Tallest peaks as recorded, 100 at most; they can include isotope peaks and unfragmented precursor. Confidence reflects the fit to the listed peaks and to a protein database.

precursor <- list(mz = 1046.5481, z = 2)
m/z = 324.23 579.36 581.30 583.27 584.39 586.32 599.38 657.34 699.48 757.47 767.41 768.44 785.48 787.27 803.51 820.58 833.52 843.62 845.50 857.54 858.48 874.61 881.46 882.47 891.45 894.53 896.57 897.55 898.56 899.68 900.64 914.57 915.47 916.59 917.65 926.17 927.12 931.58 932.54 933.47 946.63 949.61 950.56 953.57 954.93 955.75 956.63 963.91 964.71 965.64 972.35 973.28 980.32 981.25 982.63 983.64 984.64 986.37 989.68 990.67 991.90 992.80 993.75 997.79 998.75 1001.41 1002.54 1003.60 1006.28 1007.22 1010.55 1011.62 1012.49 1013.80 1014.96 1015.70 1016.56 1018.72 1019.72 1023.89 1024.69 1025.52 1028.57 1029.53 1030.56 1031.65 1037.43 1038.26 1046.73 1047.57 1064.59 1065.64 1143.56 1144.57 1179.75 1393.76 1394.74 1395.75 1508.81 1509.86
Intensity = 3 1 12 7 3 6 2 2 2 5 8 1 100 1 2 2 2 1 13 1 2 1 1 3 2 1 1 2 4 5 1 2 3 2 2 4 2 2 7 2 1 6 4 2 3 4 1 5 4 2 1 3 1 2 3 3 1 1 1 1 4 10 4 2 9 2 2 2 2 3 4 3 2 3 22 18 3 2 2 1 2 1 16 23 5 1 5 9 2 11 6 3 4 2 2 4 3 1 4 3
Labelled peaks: 949.61 [y7] | 1064.59 [y8] | 1393.76 [y11] | 1508.81 [y12] | 926.17 [y15++] | 699.48 [b6] | 1028.57 [b9] | 1143.56 [b10] | 932.54 [y7-NH3] | 581.30 [y9-H2O++] | 1010.55 [b9-H2O] | 933.47 [y7-NH3 iso1] | 950.56 [y7 iso1] | 1065.64 [y8 iso1] | 1144.57 [b10 iso1] | 1394.74 [y11 iso1] | 1509.86 [y12 iso1]
Top hit: IKNLDDTIDDEKLRKEF
Chance of being right: 0.99
Modified residues: none
Theoretical neutral mass: 2091.0848 Da
Intensity explained: 18%
From protein: Polyadenylate-binding protein 4 (PABPC4, Q13310)
Residues: 298-314
Species: Homo sapiens

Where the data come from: The sample under study is from Homo sapiens. Sample conditions: strain: MCF-10A; material: cells, GFP-CELF1 immunoprecipitate gel band; genotype: overexpression of GFP-tagged wild-type CELF1; extract: chymotrypsin digest. Enzyme: chymotrypsin. Instrument and fragmentation method: Orbitrap Fusion Lumos, CID. The fragment scans are low resolution (about ±0.5 m/z).